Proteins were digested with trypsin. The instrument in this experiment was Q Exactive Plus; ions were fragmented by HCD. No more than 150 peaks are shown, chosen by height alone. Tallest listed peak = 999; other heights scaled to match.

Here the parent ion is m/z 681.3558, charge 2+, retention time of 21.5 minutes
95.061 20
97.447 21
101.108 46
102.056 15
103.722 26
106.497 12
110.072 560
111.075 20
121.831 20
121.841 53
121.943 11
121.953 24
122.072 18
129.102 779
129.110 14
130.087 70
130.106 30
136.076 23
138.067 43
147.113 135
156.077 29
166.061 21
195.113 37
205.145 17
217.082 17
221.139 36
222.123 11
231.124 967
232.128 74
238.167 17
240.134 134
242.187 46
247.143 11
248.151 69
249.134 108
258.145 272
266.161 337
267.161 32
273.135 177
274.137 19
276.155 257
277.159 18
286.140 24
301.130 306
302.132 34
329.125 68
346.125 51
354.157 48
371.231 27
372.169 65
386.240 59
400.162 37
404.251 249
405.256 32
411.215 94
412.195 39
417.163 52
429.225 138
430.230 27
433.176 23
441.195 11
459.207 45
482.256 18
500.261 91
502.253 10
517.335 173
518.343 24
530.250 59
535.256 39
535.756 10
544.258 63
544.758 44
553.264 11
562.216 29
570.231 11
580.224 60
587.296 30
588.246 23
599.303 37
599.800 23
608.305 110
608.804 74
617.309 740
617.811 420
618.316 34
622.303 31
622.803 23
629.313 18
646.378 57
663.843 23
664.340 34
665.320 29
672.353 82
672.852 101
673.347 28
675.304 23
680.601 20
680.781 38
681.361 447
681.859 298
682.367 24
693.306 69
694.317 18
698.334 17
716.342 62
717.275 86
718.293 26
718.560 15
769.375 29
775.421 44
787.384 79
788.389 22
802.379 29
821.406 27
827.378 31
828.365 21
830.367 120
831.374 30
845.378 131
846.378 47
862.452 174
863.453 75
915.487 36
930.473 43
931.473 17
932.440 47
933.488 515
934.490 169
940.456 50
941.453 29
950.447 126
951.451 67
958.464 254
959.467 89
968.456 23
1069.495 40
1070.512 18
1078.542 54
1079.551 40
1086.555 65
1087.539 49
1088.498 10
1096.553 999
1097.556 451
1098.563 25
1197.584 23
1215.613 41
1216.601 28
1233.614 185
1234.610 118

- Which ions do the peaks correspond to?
    147.113 y1 +K
  276.155 y2 +E
  404.251 y3 +K
  517.335 y4 +I
  646.378 y5 +E
  775.421 y6 +E
  862.452 y7 +S
  933.488 y8 +A
  1096.553 y9 +Y
  1233.614 y10 +H
  617.309 y10^2
  266.161 b2 +KH
  429.225 b3 +Y
  500.261 b4 +A
  587.296 b5 +S
  716.342 b6 +E
  845.378 b7 +E
  958.464 b8 +I
  1086.555 b9 +K
  1215.613 b10 +E
  608.305 b10^2
  129.102 y1-18
  130.087 y1-17
  258.145 y2-18
  386.240 y3-18
  915.487 y8-18
  1078.542 y9-18
  248.151 b2-18
  249.134 b2-17
  411.215 b3-18
  412.195 b3-17
  482.256 b4-18
  940.456 b8-18
  1197.584 b10-18
  599.303 b10-18^2
  101.108 a1
  238.167 a2
  930.473 a8
  672.353 precursor-18^2
  681.361 precursor^2
  217.082 int(SE)
  242.187 int(IK)
  273.135 int(HY-28)
  301.130 int(HY)
  346.125 int(SEE)
  371.231 int(EIK)
  372.169 int(HYA)
  417.163 int(ASEE)
  459.207 int(SEEI)
  102.056 immonium E
  110.072 immonium H
  136.076 immonium Y
  111.075 immonium H iso1
  130.106 y1-18 iso1
  274.137 int(HY-28) iso1
  277.159 y2 iso1
  302.132 int(HY) iso1
  405.256 y3 iso1
  430.230 b3 iso1
  518.343 y4 iso1
  599.800 b10-18^2 iso1
  608.804 b10^2 iso1
  617.811 y10^2 iso1
  618.316 y10^2 iso2
  672.852 precursor-18^2 iso1
  681.859 precursor^2 iso1
  682.367 precursor^2 iso2
  846.378 b7 iso1
  863.453 y7 iso1
  931.473 a8 iso1
  934.490 y8 iso1
  941.453 b8-18 iso1
  959.467 b8 iso1
  1079.551 y9-18 iso1
  1097.556 y9 iso1
  1098.563 y9 iso2
  1234.610 y10 iso1

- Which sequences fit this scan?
  KHYASEEIKEK (secure, 99%)